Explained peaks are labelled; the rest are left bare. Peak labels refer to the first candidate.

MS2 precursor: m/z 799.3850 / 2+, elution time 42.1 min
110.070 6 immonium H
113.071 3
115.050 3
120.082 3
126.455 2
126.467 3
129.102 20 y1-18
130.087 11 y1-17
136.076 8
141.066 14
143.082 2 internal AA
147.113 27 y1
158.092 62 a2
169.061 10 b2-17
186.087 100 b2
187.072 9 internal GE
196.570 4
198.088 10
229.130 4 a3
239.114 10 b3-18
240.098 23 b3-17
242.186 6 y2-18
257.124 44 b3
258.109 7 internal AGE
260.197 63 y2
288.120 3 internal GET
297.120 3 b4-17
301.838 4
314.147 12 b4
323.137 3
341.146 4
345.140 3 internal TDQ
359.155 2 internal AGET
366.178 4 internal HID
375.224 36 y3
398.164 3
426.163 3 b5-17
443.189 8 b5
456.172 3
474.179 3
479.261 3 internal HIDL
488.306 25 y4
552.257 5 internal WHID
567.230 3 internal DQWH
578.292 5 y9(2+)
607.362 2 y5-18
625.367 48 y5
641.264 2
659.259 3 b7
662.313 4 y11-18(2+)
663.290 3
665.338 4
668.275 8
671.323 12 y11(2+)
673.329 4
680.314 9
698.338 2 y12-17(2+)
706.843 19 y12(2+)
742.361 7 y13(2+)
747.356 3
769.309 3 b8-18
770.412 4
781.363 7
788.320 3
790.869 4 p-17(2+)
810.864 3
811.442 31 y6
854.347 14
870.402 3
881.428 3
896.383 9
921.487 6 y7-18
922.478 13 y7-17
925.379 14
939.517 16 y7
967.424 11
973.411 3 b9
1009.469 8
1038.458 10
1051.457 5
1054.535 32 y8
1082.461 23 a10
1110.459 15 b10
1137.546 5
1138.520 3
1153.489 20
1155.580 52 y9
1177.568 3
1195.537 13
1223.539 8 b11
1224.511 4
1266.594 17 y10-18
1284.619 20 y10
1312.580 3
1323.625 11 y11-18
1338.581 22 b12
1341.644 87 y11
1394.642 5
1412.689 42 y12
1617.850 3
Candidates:
  NAAGETDQWHIDLK (very strong)
PTMs: none
Molecular formula: C69H104N20O24
Mass error: +1.4 ppm
Matched intensity: 80%
Organism: Sordaria macrospora
Observed mass: 1596.755 Da
Order not fixed by the main ion series: none

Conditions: Sample from Sordaria macrospora. Proteogenomics study refining the genome annotation of the model fungus Sordaria macrospora by combining database searches, six-frame translation and de novo peptide sequencing. Wild-type mycelium was grown in different media (BMM, CM, SWG) and for different times (2 to 7 days) to cover developmental and physiological states, including detection of A-to-I RNA editing events. Sample conditions: strain: R19027 (wild type); genotype: wild type; genome: PRJNA391581; material: mycelium; time: 7 days; medium: BMM liquid medium; method: trypsin digestion, pH 8. For digestion, trypsin was used.